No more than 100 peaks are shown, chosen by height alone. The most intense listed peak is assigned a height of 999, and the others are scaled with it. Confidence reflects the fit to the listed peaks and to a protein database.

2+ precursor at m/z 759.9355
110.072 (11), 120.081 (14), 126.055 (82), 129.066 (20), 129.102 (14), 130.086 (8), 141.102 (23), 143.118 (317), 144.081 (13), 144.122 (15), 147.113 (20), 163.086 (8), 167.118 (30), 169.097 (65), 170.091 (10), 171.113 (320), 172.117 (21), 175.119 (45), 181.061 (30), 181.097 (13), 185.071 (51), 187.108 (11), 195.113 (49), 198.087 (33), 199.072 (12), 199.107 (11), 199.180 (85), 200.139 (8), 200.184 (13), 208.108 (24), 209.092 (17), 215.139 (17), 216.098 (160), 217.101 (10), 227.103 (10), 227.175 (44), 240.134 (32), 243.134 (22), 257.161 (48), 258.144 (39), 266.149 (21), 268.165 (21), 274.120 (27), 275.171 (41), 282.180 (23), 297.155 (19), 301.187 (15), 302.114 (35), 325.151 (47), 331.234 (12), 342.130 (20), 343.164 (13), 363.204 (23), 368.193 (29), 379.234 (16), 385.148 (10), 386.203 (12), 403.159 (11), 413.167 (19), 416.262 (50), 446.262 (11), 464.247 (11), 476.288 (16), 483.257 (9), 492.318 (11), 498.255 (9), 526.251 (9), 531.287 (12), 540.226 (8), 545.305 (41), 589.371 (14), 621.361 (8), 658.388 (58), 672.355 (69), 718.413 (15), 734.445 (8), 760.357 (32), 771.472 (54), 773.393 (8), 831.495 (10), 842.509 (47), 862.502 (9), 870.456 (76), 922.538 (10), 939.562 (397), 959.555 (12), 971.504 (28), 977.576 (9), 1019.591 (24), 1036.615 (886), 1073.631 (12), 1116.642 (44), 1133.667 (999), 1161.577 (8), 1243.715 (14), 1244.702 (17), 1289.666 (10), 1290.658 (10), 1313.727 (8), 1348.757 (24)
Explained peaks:
175.119  y1
416.262  y3
545.305  y4
658.388  y5
771.472  y6
842.509  y7
939.562  y8
1036.615  y9
1133.667  y10
1348.757  y12
171.113  b2
258.144  b3
386.203  b4
483.257  b5
922.538  y8-NH3
1019.591  y9-NH3
1116.642  y10-NH3
1243.715  y11-H2O
1244.702  y11-NH3
240.134  b3-H2O
368.193  b4-H2O
143.118  a2
141.102  internal-PA-CO
167.118  internal-PP-CO
169.097  internal-PA
187.108  internal-VS
195.113  internal-PP
198.087  internal-SQ-H2O
199.180  internal-LL-CO
215.139  internal-LE-CO
216.098  internal-SQ
227.175  internal-LL
243.134  internal-LE
266.149  internal-PPA
282.180  internal-PAL
363.204  internal-PPPA
379.234  internal-PPAL
476.288  internal-PPPAL
492.318  internal-PPALL
589.371  internal-PPPALL
621.361  internal-PPALLE
144.122  a2+i
172.117  b2+i
200.184  internal-LL-CO+i
217.101  internal-SQ+i
Best match: AVSQPPPALLELQR (prob. 99%)
Chemical formula: C68H115N19O20
Mass error: -0.1 ppm
Explained intensity: 79%
Bond coverage: 11 of 13
From protein: Transcription elongation regulator 1 (LOC118278570, A0A9R0E6I0)
Species: Spodoptera frugiperda
Observed mass: 1517.856 Da
Order not shown by the fragments: A1-V2, L12-Q13

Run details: The study's record names Spodoptera frugiperda and Trichoplusia ni. Experimental condition: strain: Sf21; material: cells; extract: tryptic peptides, high pH reversed-phase prefractionated; method: MaxQuant Andromeda peak list, HCD FTMS. Proteolysis was carried out with trypsin. Multiply charged fragments may be listed at their singly charged m/z, since the data were charge-deconvoluted.